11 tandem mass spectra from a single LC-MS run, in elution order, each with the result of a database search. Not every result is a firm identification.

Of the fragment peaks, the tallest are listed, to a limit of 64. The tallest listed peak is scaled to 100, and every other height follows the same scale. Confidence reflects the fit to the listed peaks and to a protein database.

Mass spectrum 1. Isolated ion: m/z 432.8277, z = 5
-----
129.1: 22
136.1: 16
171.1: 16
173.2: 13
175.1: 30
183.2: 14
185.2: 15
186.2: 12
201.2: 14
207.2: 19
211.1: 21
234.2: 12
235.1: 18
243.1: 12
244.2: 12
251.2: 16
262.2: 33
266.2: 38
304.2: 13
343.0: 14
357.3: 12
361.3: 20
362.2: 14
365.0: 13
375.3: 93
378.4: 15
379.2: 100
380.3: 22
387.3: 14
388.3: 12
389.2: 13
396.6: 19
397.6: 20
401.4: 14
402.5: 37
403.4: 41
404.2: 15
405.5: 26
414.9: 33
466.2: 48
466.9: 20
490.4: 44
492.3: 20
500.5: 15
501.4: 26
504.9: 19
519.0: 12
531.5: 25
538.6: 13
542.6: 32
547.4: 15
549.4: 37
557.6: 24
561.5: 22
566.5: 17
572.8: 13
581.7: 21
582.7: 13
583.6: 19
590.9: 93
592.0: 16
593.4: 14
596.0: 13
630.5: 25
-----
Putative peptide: HLAGLGLTEAIDKNKADLSR and a calcium ion in place of two protons (+37.947 Da), position not fixed by the fragments (90%)
Peak identities: 175.1 y1+; 251.2 b2+; 262.2 y2+; 304.2 b3-H2O+; 375.3 y3+; 379.2 b4+; 380.3 b4+ isotope; 402.5 y7++; 490.4 y4+; 492.3 b5+; 501.4 b10++; 549.4 b6+

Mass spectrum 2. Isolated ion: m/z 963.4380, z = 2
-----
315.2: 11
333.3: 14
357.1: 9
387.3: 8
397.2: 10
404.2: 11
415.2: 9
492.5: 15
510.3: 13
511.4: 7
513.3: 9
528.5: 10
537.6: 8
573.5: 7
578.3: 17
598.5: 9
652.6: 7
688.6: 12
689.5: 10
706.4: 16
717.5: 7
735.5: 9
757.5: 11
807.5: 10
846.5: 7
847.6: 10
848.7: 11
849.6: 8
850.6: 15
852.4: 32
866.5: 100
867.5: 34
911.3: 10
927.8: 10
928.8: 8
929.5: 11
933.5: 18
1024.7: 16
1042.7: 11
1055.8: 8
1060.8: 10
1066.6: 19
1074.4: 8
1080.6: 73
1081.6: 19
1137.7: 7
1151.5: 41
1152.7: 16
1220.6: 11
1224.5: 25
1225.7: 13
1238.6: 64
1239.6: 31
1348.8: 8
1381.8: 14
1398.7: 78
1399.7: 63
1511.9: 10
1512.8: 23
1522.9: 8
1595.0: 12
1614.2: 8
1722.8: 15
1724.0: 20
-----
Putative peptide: LLSTLC(cam)SADVC(cam)QC(pam)AEGK (90%)
Theoretical neutral mass: 1924.8693 Da
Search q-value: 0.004
Residues whose order the peaks leave open: S3-T4, D9-V10, G16-K17
Peak identities: 315.2 y3-H2O+; 333.3 y3+; 387.3 y4-NH3+; 404.2 y4+; 528.5 b5+; 578.3 y5+; 706.4 y6+; 757.5 b7-H2O+; 846.5 b8+; 850.6 y15++; 866.5 y7+; 867.5 y7+ isotope; 1060.8 b10+; 1080.6 y9+; 1081.6 y9+ isotope; 1151.5 y10+; 1152.7 y10+ isotope; 1220.6 b11+ or y11-H2O+; 1238.6 y11+; 1239.6 y11+ isotope; 1348.8 b12+; 1398.7 y12+; 1399.7 y12+ isotope; 1511.9 y13+; 1522.9 b13+; 1722.8 b15+

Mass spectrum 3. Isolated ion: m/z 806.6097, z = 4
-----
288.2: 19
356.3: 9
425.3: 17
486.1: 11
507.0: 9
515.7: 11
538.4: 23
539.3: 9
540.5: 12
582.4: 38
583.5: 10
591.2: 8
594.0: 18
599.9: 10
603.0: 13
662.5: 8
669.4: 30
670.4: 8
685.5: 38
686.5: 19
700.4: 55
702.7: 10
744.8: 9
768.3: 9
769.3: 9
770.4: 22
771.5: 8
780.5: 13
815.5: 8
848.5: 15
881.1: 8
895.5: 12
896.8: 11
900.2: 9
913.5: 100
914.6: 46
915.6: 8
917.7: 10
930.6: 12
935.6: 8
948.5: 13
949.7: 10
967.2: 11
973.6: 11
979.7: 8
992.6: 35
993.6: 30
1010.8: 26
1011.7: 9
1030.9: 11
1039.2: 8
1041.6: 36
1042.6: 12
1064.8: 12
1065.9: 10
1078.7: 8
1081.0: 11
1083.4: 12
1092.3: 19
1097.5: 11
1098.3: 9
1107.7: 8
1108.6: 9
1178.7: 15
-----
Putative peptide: unknown

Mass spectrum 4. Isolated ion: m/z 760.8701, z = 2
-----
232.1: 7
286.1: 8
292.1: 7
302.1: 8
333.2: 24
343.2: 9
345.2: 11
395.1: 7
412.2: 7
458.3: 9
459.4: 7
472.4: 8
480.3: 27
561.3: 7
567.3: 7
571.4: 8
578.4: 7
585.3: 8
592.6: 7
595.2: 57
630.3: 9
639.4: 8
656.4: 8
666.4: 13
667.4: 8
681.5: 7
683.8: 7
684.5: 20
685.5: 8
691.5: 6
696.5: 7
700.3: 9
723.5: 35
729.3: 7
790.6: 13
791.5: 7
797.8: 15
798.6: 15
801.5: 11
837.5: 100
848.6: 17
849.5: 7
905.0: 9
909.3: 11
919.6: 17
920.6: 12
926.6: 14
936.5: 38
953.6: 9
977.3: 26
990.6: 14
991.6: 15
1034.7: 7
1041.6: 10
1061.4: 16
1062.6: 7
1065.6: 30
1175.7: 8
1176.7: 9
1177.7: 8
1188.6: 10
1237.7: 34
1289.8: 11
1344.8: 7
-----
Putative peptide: GLID(cam)EVNQDFTGR (55%); (cam)-GLIDEVNQDFTGR (10%); GLIDE(cam)VNQDFTGR (5%)
Peak identities, assuming the first: 232.1 y2+; 333.2 y3+; 480.3 y4+; 567.3 b5-H2O+; 578.4 y5-NH3+; 585.3 b5+; 595.2 y5+; 656.4 a6+; 666.4 b6-H2O+; 684.5 b6+; 685.5 b6+ isotope; 723.5 y6+; 798.6 b7+; 837.5 y7+; 919.6 y8-NH3+; 920.6 y8-NH3+ isotope; 926.6 b8+; 936.5 y8+; 1041.6 b9+; 1065.6 y9+; 1188.6 b10+; 1237.7 y10+; 1289.8 b11+

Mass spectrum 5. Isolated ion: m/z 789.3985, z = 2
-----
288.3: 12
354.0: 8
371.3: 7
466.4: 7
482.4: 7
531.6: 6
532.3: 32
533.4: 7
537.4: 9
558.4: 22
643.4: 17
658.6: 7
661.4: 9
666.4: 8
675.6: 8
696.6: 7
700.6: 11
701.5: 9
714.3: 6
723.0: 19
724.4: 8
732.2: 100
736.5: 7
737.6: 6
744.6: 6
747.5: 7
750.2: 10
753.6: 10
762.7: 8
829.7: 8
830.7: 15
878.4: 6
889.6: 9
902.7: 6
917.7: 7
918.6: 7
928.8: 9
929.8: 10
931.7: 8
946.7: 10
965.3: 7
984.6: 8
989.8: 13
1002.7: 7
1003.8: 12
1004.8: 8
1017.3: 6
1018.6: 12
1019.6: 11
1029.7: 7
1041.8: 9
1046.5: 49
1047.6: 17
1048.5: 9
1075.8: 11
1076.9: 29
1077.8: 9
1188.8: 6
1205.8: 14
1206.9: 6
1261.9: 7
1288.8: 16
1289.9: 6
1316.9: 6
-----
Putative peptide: not identified

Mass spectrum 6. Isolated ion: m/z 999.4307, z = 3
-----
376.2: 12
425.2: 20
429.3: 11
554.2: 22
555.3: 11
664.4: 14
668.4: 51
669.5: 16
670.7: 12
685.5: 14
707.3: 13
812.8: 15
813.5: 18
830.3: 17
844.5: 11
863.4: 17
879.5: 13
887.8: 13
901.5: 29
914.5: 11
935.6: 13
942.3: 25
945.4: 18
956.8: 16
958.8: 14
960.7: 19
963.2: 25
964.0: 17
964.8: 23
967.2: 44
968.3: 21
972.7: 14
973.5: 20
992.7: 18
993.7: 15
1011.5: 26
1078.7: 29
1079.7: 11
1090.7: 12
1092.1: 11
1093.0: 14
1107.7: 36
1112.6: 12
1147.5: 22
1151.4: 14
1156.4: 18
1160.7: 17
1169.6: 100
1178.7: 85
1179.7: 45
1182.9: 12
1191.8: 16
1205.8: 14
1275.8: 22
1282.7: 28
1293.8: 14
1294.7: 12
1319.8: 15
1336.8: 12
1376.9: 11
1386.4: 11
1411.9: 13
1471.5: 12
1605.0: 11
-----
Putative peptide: not identified

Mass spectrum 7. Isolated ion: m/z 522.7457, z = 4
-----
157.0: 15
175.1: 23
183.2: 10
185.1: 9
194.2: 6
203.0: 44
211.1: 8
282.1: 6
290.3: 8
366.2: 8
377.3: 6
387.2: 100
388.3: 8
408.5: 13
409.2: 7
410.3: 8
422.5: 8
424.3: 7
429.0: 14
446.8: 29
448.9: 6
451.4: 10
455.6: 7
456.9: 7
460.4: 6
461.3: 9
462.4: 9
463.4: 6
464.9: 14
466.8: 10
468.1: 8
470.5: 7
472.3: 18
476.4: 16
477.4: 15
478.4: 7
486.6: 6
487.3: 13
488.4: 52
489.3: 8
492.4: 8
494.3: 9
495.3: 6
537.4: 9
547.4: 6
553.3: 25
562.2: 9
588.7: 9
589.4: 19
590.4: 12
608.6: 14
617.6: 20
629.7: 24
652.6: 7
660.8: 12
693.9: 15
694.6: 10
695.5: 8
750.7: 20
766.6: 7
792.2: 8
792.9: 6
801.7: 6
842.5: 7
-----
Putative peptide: SDPIQELHDLAEITTPDR + a potassium ion in place of a proton (+37.956 Da) (site open) (90%)
Peak identities: 175.1 y1+; 194.2 y3++; 203.0 b2+; 282.1 b3-H2O+; 290.3 y2+; 387.2 y3+; 388.3 y3+ isotope; 488.4 y4+; 489.3 y4+ isotope; 537.4 b9++; 589.4 y5+; 693.9 b12++; 842.5 b15-H2O++

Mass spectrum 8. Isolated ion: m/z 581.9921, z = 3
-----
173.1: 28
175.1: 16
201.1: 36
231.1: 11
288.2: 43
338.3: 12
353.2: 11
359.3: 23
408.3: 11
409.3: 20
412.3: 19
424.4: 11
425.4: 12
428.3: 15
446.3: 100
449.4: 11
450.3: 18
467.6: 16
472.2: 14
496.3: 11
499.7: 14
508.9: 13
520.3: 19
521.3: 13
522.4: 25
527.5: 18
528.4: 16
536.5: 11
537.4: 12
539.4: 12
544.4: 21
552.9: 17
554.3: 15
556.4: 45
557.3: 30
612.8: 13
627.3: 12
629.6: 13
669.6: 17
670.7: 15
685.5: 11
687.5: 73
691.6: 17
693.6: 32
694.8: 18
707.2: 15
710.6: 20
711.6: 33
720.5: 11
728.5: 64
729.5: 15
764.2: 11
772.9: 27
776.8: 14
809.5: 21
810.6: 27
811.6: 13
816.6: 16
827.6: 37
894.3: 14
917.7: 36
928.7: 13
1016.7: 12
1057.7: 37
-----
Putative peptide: SLLNNSVVTELQSALR (99%)
Theoretical neutral mass: 1742.9527 Da
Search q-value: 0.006
Residues whose order the peaks leave open: S1-L2, L3-N4, N5-V7, L11-Q12
Peak identities: 175.1 y1+; 201.1 b2+; 288.2 y2+; 359.3 y3+; 428.3 b4+; 446.3 y4+; 508.9 y9++; 520.3 b10-H2O++; 556.4 y5-H2O+; 687.5 y6+; 693.6 b13++; 728.5 b7+; 729.5 b7+ isotope; 809.5 b8-H2O+; 816.6 y7+; 827.6 b8+; 917.7 y8+; 928.7 b9+; 1016.7 y9+; 1057.7 b10+

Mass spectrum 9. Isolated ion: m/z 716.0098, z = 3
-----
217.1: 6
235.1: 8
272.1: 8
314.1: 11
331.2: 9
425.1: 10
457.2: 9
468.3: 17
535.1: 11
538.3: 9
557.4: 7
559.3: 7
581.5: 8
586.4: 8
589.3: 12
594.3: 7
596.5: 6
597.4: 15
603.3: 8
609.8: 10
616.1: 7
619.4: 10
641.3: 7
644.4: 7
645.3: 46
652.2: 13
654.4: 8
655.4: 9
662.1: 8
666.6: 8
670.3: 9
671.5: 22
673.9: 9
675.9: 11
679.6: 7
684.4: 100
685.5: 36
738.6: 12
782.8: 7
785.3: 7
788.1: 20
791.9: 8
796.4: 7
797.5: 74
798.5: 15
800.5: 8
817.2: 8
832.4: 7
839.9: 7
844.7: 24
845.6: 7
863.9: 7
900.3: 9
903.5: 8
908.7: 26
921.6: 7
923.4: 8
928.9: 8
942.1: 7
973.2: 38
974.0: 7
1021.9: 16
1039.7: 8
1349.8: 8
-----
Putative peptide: NSEQIVEVGEELISEYASK with a sodium ion in place of a proton (+21.982 Da); the site is not settled (90%)
Peak identities: 314.1 b3-NH3+; 331.2 b3+; 468.3 y4+; 597.4 y5+; 609.8 b11-H2O++; 654.4 b6-NH3+; 671.5 b6+; 673.9 y12++; 684.4 y6+; 685.5 y6+ isotope; 738.6 y13++; 788.1 y14++; 797.5 y7+; 798.5 y7+ isotope; 800.5 b7+; 839.9 b15++; 844.7 y15++; 908.7 y16++; 921.6 b16++; 973.2 y17++; 1039.7 y9+; 1349.8 b12+

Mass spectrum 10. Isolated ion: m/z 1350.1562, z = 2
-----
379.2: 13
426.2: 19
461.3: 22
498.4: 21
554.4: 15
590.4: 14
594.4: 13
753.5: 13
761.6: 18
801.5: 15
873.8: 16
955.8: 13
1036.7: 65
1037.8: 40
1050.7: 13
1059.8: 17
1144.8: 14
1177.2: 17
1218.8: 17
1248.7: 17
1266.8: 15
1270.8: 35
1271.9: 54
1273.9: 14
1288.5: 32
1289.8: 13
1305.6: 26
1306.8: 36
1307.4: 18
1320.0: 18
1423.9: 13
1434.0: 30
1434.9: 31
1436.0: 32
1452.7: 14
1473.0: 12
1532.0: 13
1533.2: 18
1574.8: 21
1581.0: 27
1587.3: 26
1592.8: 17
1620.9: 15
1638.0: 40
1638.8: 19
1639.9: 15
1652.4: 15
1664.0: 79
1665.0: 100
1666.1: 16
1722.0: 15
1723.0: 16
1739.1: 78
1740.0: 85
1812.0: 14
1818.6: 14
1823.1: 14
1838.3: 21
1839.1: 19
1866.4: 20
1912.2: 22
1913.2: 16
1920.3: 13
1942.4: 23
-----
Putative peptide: STLSVTC(cam)LVTGFYPDYIAVEWQK plus a sodium ion in place of a proton (+21.982 Da), site not determined (90%)
Peak identities: 873.8 y7+; 1036.7 y8+; 1037.8 y8+ isotope; 1266.8 b12+; 1270.8 y10+; 1306.8 y22++; 1434.0 y11+; 1434.9 y11+ isotope; 1581.0 y12+; 1620.9 y13-NH3+; 1638.0 y13+; 1664.0 b15+; 1665.0 b15+ isotope; 1722.0 y14-NH3+; 1723.0 y14-NH3+ isotope; 1739.1 y14+; 1740.0 y14+ isotope

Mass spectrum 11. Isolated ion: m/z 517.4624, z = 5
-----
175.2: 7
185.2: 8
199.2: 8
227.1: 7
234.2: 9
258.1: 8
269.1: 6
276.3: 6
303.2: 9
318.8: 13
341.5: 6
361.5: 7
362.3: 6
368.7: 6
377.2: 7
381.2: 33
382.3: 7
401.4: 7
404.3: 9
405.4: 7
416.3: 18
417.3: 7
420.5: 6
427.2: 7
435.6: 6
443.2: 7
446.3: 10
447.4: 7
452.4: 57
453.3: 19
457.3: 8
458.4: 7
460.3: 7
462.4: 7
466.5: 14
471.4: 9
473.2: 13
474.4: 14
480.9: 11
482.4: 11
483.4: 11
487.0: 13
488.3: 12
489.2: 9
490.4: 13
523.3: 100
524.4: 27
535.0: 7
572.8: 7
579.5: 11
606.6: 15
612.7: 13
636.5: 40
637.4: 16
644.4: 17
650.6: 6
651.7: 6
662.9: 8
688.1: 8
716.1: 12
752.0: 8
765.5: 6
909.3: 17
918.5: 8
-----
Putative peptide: GIHSAIDASQTPDVVFASILAAFSK with a potassium ion in place of a proton (+37.956 Da); the site is not settled (90%)
Peak identities: 234.2 y2+; 318.8 y6++; 377.2 b4-H2O+; 381.2 y3+; 382.3 y3+ isotope; 452.4 y4+; 453.3 y4+ isotope; 466.5 b5+; 523.3 y5+; 524.4 y5+ isotope; 579.5 b6+; 636.5 y6+; 637.4 y6+ isotope; 716.1 b14++; 752.0 y14++

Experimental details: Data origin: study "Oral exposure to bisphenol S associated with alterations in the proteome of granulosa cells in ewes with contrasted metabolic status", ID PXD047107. Species: Ovis aries. The sample: strain: Ile-de-France; material: granulosa cells from preovulatory follicles; fraction: gel band 3. For digestion, trypsin was used. Spectra were acquired on LTQ Orbitrap Velos. Fragments were measured at unit resolution, so match them within 0.5 m/z.